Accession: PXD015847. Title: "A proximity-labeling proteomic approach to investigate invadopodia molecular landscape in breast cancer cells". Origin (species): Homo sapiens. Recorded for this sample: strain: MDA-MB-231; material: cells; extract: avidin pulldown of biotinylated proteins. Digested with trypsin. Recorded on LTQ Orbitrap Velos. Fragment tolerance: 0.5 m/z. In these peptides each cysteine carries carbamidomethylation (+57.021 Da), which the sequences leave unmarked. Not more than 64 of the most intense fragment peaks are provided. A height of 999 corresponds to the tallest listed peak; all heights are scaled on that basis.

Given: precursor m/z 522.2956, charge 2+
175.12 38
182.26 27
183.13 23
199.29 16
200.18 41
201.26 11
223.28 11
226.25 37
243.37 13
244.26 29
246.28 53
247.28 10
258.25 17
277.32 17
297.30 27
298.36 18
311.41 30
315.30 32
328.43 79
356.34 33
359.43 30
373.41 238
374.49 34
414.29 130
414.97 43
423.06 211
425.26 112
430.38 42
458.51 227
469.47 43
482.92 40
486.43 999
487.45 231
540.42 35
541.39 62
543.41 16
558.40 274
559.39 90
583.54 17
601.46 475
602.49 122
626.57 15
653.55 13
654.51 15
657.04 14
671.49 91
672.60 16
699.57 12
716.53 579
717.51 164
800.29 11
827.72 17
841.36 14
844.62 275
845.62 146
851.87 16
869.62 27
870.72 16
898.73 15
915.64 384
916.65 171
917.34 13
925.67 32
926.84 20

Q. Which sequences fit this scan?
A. KAKDDLPTR, 99%

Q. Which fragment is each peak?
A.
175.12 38 y1+
182.26 27 b2-H2O+
183.13 23 ?
199.29 16 ?
200.18 41 b2+
201.26 11 ?
223.28 11 ?
226.25 37 ?
243.37 13 ?
244.26 29 ?
246.28 53 ?
247.28 10 ?
258.25 17 ?
277.32 17 ?
297.30 27 ?
298.36 18 ?
311.41 30 b3-NH3+
315.30 32 ?
328.43 79 b3+
356.34 33 y3-NH3+
359.43 30 ?
373.41 238 y3+
374.49 34 y3+ isotope
414.29 130 ?
414.97 43 ?
423.06 211 y7++
425.26 112 ?
430.38 42 ?
458.51 227 y8++
469.47 43 y4-NH3+
482.92 40 ?
486.43 999 y4+
487.45 231 y4+ isotope
540.42 35 b5-H2O+
541.39 62 b5-NH3+
543.41 16 ?
558.40 274 b5+
559.39 90 b5+ isotope
583.54 17 ?
601.46 475 y5+
602.49 122 y5+ isotope
626.57 15 ?
653.55 13 ?
654.51 15 ?
657.04 14 ?
671.49 91 b6+
672.60 16 b6+ isotope
699.57 12 ?
716.53 579 y6+
717.51 164 y6+ isotope
800.29 11 ?
827.72 17 ?
841.36 14 ?
844.62 275 y7+
845.62 146 y7+ isotope
851.87 16 ?
869.62 27 b8+
870.72 16 b8+ isotope
898.73 15 ?
915.64 384 y8+
916.65 171 y8+ isotope
917.34 13 ?
925.67 32 ?
926.84 20 ?

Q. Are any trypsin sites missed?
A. The peptide has 2, after K1 and K3.